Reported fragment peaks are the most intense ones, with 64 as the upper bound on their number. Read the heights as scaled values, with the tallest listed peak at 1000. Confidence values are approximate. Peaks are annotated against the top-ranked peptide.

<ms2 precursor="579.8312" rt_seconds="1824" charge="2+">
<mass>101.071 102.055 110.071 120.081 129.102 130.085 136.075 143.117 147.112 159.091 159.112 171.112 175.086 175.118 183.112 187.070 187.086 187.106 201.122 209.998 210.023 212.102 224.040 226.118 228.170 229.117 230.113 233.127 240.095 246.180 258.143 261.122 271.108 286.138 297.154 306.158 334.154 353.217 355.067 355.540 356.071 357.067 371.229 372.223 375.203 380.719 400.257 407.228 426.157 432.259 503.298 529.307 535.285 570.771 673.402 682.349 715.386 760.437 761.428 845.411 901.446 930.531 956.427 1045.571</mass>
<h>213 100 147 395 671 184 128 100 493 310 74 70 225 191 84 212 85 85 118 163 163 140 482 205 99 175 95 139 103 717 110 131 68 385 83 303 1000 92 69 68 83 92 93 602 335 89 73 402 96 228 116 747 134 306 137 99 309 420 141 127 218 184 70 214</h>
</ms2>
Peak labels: 147.11 [y(1)]; 375.20 [y(3)]; 503.30 [y(4)]; 673.40 [y(6)]; 760.44 [y(7)]; 380.72 [y(7)^2]; 930.53 [y(9)]; 1045.57 [y(10)]; 229.12 [b(2)]; 286.14 [b(3)]; 129.10 [y(1)-18]; 130.09 [y(1)-17]; 261.12 [y(2)-17]; 201.12 [a(2)]; 258.14 [a(3)]; 371.23 [internal LSGI]
Rank 1: IDGLSGIKPMK
Posterior probability: 99%
Elemental formula: C51H91N13O15S; Monoisotopic mass: 1157.6478 Da; Bond coverage: 8 of 10; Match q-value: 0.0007; Precursor neutral mass: 1157.648 Da

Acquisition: Protein cleavage by trypsin. Acquisition instrument: Q Exactive HF.